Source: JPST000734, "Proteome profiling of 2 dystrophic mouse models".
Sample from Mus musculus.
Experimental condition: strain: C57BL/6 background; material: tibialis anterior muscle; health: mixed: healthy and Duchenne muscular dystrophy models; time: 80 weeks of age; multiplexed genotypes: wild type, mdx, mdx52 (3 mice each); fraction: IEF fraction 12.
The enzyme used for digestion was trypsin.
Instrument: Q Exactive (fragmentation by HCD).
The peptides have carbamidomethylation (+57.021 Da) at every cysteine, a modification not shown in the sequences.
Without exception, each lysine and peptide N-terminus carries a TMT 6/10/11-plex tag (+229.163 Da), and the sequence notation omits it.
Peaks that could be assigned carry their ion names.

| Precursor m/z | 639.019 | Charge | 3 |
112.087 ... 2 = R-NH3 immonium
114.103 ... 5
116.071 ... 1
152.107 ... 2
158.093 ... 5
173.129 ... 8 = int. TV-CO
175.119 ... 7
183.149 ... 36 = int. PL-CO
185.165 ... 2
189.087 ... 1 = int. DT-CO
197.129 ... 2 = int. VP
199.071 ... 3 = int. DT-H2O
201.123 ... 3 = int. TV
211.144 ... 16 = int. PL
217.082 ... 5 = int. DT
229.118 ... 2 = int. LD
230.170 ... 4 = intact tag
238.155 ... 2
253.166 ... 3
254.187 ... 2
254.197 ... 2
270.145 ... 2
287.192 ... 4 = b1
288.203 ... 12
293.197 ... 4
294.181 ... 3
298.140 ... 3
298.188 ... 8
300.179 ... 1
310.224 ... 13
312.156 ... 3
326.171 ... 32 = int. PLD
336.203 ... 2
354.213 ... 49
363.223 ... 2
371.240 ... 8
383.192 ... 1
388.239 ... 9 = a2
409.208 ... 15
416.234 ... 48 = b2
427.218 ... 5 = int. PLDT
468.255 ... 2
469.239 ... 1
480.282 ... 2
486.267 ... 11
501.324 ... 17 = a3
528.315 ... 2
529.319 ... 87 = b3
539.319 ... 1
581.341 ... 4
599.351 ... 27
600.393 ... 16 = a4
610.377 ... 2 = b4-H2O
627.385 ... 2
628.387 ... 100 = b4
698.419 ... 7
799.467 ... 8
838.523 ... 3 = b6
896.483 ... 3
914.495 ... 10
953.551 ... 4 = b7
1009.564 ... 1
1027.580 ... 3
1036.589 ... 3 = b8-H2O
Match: GELVPLDTVLDMLRD (prob. 0.55)
Precursor neutral mass: 1914.035 Da